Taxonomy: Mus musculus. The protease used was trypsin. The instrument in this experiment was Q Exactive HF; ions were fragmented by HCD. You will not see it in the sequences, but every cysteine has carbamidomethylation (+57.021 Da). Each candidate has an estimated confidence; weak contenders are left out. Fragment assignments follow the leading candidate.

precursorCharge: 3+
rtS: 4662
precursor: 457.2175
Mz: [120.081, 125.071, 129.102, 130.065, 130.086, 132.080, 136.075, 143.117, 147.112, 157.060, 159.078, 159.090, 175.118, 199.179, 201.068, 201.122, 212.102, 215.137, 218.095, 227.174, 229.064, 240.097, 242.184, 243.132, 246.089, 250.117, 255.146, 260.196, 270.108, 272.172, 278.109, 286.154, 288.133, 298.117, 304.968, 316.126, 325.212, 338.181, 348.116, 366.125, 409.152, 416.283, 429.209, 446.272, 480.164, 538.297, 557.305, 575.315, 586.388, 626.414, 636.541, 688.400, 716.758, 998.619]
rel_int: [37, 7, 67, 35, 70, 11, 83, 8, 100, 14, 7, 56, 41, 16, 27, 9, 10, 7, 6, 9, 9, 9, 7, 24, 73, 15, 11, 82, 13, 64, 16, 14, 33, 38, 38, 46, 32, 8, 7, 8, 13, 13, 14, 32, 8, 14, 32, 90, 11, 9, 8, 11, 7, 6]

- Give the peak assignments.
  147.112 y1 +K
260.196 y2 +L
446.272 y3 +W
575.315 y4 +E
688.400 y5 +I
246.089 b2 +MN
409.152 b3 +Y
129.102 y1-H2O
130.086 y1-NH3
242.184 y2-H2O
557.305 y4-H2O
229.064 b2-NH3
218.095 a2
215.137 int. IE-CO
243.132 int. IE
288.133 int. EW-CO
298.117 int. EW-H2O
316.126 int. EW
348.116 int. YSD-H2O
366.125 int. YSD
429.209 int. IEW
136.075 immonium Y
159.090 immonium W

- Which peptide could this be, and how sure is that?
  MNYSDAIEWLK
Assignment confidence: very high, 99%